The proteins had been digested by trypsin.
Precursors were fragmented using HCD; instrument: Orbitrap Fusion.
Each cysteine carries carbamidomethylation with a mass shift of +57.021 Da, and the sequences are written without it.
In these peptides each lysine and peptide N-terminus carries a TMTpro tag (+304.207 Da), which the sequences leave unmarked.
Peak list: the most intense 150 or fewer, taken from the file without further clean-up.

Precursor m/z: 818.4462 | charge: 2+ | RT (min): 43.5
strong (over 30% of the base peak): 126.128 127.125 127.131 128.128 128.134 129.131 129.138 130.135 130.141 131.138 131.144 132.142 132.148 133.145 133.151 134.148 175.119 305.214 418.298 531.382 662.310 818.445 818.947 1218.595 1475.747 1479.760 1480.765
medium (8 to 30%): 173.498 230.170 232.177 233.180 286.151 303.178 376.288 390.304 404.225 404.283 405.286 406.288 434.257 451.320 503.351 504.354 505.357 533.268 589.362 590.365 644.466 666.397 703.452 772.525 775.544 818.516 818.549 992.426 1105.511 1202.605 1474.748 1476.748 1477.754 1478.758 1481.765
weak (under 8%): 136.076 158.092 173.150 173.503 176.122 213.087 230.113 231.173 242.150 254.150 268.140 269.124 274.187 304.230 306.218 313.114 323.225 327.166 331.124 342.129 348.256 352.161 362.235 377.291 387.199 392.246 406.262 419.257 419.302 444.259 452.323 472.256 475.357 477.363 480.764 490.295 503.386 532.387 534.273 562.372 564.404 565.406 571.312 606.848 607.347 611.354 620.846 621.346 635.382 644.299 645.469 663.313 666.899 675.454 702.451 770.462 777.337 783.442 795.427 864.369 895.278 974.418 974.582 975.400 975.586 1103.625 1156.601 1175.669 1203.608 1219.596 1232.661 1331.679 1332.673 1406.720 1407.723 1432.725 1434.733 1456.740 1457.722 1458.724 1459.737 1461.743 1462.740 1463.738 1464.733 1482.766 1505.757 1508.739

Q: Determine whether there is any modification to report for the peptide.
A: No modifications to list.

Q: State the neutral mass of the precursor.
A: The calculation (m/z − 1.00728) × 2 returns 1634.878 Da.

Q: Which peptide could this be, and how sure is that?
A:
1. ILIQSDEETQR | high, 99%

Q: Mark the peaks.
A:
ion	m/z
tag reporter	126.128
tag reporter	127.125
tag reporter	127.131
tag reporter	128.128
tag reporter	128.134
tag reporter	129.131
tag reporter	129.138
tag reporter	130.135
tag reporter	130.141
tag reporter	131.138
tag reporter	131.144
tag reporter	132.142
tag reporter	132.148
tag reporter	133.145
tag reporter	133.151
tag reporter	134.148
y_1-NH3	158.092
y_1	175.119
y_1 13C	176.122
y_2-NH3	286.151
y_2	303.178
tag ion	305.214
tag ion 13C	306.218
int(QSD-H2O)	313.114
int(QSD)	331.124
y_3-NH3	387.199
a_1	390.304
y_3	404.225
b_1	418.298
b_1 13C	419.302
a_2	503.386
b_2	531.382
b_2 13C	532.387
y_4	533.268
y_4 13C	534.273
y_5-H2O	644.299
b_3	644.466
b_3 13C	645.469
y_5	662.310
y_5 13C	663.313
b_4	772.525
y_6	777.337
precursor++	818.445
precursor++ 13C	818.947
y_7	864.369
y_8-H2O	974.418
b_6	974.582
y_8-NH3	975.400
b_6 13C	975.586
y_8	992.426
b_7	1103.625
y_9	1105.511
y_10	1218.595
y_10 13C	1219.596
b_8	1232.661

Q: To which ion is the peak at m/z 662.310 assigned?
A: m/z 662.310 is assigned as y_5, that is, the last 5 residues (EETQR), charge 1+.